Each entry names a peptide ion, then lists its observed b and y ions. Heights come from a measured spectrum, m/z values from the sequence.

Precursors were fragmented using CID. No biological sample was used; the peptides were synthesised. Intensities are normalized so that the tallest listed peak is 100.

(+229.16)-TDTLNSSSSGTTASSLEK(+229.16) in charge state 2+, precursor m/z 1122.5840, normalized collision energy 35
	(331.218 7.00) <b1>
	(376.276 52.98) <y1>
	(446.245 100.00) <b2>
	(505.318 34.01) <y2>
	(547.292 37.99) <b3>
	(618.402 26.00) <y3>
	(660.377 43.99) <b4>
	(705.434 45.00) <y4>
	(774.419 91.02) <b5>
	(792.466 79.98) <y5>
	(849.441 2.00) <y15++>
	(861.452 49.00) <b6>
	(863.504 54.98) <y6>
	(948.484 33.01) <b7>
	(964.551 52.98) <y7>
	(1035.516 32.01) <b8>
	(1065.599 28.00) <y8>
	(1122.548 1.00) <b9>
	(1179.569 20.00) <b10>
	(1209.652 49.00) <y10>
	(1280.617 30.00) <b11>
	(1296.684 58.01) <y11>
	(1381.664 17.00) <b12>
	(1383.716 56.98) <y12>
	(1452.702 39.99) <b13>
	(1470.749 60.99) <y13>
	(1539.734 21.00) <b14>
	(1584.791 56.98) <y14>
	(1626.766 8.00) <b15>
	(1697.875 15.00) <y15>
	(1739.850 14.00) <b16>
	(1798.923 56.98) <y16>
	(1868.892 46.00) <b17>
	(1913.950 15.00) <y17>

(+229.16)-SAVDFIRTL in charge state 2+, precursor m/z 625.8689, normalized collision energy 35
	(233.150 2.00) <y2>
	(317.202 5.00) <b1>
	(388.239 7.00) <b2>
	(389.251 3.00) <y3>
	(487.308 8.00) <b3>
	(502.335 2.00) <y4>
	(509.798 40.99) <b7++>
	(560.322 11.00) <b8++>
	(602.335 100.00) <b4>
	(649.403 91.02) <y5>
	(749.403 21.00) <b5>
	(764.430 6.00) <y6>
	(862.487 13.00) <b6>
	(863.499 11.00) <y7>
	(934.536 6.00) <y8>

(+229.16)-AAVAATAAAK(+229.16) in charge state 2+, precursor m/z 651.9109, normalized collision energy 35
	(301.207 29.00) <b1>
	(345.721 3.00) <y5++>
	(372.244 64.99) <b2>
	(376.276 46.00) <y1>
	(447.313 48.00) <y2>
	(471.313 89.01) <b3>
	(501.811 27.00) <y9++>
	(518.350 60.01) <y3>
	(542.350 66.99) <b4>
	(589.387 47.00) <y4>
	(613.387 64.01) <b5>
	(690.435 64.01) <y5>
	(714.435 38.99) <b6>
	(761.472 68.99) <y6>
	(785.472 30.00) <b7>
	(832.509 100.00) <y7>
	(856.509 42.99) <b8>
	(927.546 28.00) <b9>
	(931.577 39.99) <y8>
	(1002.615 37.99) <y9>

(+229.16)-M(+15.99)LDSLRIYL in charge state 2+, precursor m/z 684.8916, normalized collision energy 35
	(295.165 3.00) <y2>
	(377.206 4.00) <b1>
	(481.271 16.00) <b6++>
	(490.290 3.00) <b2>
	(496.792 1.00) <y8++>
	(537.813 6.00) <b7++>
	(564.350 2.00) <y4>
	(605.317 46.00) <b3>
	(619.344 32.01) <b8++>
	(677.434 6.00) <y5>
	(692.349 3.00) <b4>
	(764.466 100.00) <y6>
	(805.433 2.00) <b5>
	(879.493 6.00) <y7>
	(992.578 12.00) <y8>

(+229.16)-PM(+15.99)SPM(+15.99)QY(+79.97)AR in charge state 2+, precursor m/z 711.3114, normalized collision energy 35
	(246.156 2.00) <y2>
	(309.126 2.00) <y4++>
	(382.643 4.00) <y5++>
	(431.170 3.00) <y6++>
	(474.258 28.00) <b2>
	(474.686 6.00) <y7++>
	(489.186 16.00) <y3>
	(548.204 10.00) <y8++>
	(561.290 47.00) <b3>
	(617.244 10.00) <y4>
	(658.343 100.00) <b4>
	(764.280 10.00) <y5>
	(805.379 11.00) <b5>
	(861.332 54.00) <y6>
	(933.437 11.00) <b6>
	(948.365 36.01) <y7>
	(1095.400 6.00) <y8>
	(1176.467 5.00) <b7>
	(1247.504 30.00) <b8>

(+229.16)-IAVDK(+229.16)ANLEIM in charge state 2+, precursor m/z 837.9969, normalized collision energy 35
	(343.254 5.00) <b1>
	(414.291 5.00) <b2>
	(493.326 7.00) <b5++>
	(513.360 5.00) <b3>
	(528.845 8.00) <b6++>
	(585.866 17.00) <b7++>
	(628.387 33.01) <b4>
	(642.408 22.00) <b8++>
	(690.349 1.00) <y6>
	(706.929 100.00) <b9++>
	(763.471 85.01) <b10++>
	(985.645 2.00) <b5>
	(1047.607 21.00) <y7>
	(1056.682 2.00) <b6>
	(1162.634 4.00) <y8>
	(1170.725 2.00) <b7>
	(1261.702 4.00) <y9>
	(1283.809 1.00) <b8>
	(1332.740 8.00) <y10>

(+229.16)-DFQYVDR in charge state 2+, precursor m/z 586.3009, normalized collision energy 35
	(175.119 17.00) <y1>
	(290.146 2.00) <y2>
	(345.197 25.00) <b1>
	(389.214 2.00) <y3>
	(492.266 6.00) <b2>
	(552.278 6.00) <y4>
	(620.324 23.00) <b3>
	(680.336 3.00) <y5>
	(783.387 28.00) <b4>
	(827.405 35.01) <y6>
	(882.456 26.00) <b5>
	(997.483 100.00) <b6>

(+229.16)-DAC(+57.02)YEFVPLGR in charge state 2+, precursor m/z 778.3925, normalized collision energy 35
	(344.711 2.00) <y6++>
	(345.224 26.00) <y3>
	(416.234 10.00) <b2>
	(442.277 42.99) <y4>
	(541.346 12.00) <y5>
	(576.265 21.00) <b3>
	(688.414 58.01) <y6>
	(739.328 18.01) <b4>
	(817.457 18.01) <y7>
	(868.371 64.99) <b5>
	(980.520 27.00) <y8>
	(1015.439 83.98) <b6>
	(1114.508 100.00) <b7>
	(1140.551 24.00) <y9>
	(1211.560 56.01) <b8>
	(1324.645 5.00) <b9>
	(1381.666 8.00) <b10>